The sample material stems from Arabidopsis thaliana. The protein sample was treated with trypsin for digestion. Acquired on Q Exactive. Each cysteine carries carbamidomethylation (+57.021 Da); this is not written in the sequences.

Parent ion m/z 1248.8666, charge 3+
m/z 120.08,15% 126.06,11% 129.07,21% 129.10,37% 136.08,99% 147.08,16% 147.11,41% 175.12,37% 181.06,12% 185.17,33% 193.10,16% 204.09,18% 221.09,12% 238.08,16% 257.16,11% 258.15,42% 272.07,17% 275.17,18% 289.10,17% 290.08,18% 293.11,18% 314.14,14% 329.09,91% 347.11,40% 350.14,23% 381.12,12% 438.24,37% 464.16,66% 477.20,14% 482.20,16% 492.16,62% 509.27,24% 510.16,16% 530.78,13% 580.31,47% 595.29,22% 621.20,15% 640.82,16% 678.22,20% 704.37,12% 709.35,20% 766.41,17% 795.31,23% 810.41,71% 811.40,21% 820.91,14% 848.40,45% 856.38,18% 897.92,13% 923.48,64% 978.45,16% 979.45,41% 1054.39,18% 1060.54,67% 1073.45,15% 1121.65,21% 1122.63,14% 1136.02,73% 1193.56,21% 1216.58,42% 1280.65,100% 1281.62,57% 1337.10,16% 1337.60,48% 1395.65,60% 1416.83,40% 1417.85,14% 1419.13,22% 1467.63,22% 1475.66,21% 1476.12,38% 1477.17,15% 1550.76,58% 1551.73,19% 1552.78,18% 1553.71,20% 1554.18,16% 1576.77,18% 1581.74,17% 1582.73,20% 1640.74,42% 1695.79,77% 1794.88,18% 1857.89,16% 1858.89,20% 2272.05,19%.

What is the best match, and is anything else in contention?
ECGYEGVNYCQNPSEYVNWDGYHLTEAAYQK
ID confidence: high, 99%
Not ruled out: nothing close

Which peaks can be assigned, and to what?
{"129.10": "y1-H2O", "136.08": "immonium Y", "147.11": "y1", "193.10": "int. GY-CO", "221.09": "int. GY", "257.16": "y2-H2O", "258.15": "y2-NH3", "272.07": "b2-H2O", "275.17": "y2", "289.10": "int. CQ", "290.08": "b2", "293.11": "int. YE", "314.14": "int. PSE", "329.09": "b3-H2O", "347.11": "b3", "350.14": "int. GYE", "381.12": "int. CGY", "438.24": "y3", "477.20": "int. PSEY", "492.16": "b4-H2O", "509.27": "y4", "510.16": "b4", "530.78": "y9^2+", "580.31": "y5", "621.20": "b5-H2O", "640.82": "y11^2+", "678.22": "b6-H2O", "709.35": "y6", "795.31": "b7", "810.41": "y7", "848.40": "y14^2+", "897.92": "y15^2+", "923.48": "y8", "979.45": "y16^2+", "1054.39": "b9-H2O", "1060.54": "y9", "1136.02": "y19^2+", "1280.65": "y11", "1337.10": "y22^2+", "1337.60": "y22^2+ isotope", "1395.65": "y12", "1475.66": "y24^2+", "1553.71": "y26^2+", "1581.74": "y13", "1695.79": "y14", "1794.88": "y15"}